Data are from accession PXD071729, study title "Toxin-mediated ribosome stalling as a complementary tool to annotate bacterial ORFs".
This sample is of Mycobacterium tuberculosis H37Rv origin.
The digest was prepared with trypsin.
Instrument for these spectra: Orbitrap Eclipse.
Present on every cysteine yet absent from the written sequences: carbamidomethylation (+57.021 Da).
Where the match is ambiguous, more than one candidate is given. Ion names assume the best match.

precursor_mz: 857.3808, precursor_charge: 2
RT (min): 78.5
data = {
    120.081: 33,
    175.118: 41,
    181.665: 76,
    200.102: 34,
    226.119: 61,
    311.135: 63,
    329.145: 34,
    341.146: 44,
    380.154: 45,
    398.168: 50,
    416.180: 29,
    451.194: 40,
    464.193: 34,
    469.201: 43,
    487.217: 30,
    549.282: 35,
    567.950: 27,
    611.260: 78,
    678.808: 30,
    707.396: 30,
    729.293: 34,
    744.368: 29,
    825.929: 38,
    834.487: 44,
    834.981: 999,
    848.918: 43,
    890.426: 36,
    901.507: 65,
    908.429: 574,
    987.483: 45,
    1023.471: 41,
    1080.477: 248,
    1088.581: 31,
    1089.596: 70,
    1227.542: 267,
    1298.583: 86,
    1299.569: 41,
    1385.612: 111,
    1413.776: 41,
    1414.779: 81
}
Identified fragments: 175.118 is y1 +R, 464.193 is y3 +CE, 611.260 is y4 +F, 908.429 is y7 +PTV, 1080.477 is y9 +GD, 1227.542 is y10 +F, 1298.583 is y11 +A, 1385.612 is y12 +S, 329.145 is b3 +EAQ, 416.180 is b4 +S, 487.217 is b5 +A, 890.426 is y7-H2O, 311.135 is b3-H2O, 398.168 is b4-H2O, 469.201 is b5-H2O, 200.102 is AQ internal, 120.081 is Imm-F
Peptide: EAQSAFGDPTVFCER
P(correct): 99%
PTMs: only the fixed ones
Precursor mass error: +0.4 ppm
Intensity explained: 47%
Backbone bonds with an ion: 8 of 14
Protein match: Biotin-dependent 3-methylcrotonyl-coenzyme A carboxylase alpha1 subunit (accA2, P71538)
Location: 176-190
Organism: Mycobacterium tuberculosis
Measured neutral mass: 1712.747 Da
Residues whose order the peaks leave open: E1-Q3, G7-D8, P9-V11, C13-E14